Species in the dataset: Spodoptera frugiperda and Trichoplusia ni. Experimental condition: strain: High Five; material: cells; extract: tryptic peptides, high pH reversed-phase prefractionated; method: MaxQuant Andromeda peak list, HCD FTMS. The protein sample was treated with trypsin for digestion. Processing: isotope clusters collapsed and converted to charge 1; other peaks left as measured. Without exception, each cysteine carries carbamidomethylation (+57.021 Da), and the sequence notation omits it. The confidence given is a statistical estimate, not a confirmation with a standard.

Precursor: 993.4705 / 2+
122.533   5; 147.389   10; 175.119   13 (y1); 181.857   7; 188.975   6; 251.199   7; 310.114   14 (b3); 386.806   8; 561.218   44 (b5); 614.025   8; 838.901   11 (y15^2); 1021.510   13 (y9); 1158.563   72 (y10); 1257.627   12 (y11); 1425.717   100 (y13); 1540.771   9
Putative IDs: {"HGDHNPAVHGQTFLANDR": "probable"}
Elemental formula: C84H124N30O27
Precursor mass error: +0.6 ppm
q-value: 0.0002
Measured neutral mass: 1984.926 Da
Residues the ladder does not order: H1-D3, H4-N5, P6-A7, G10-D17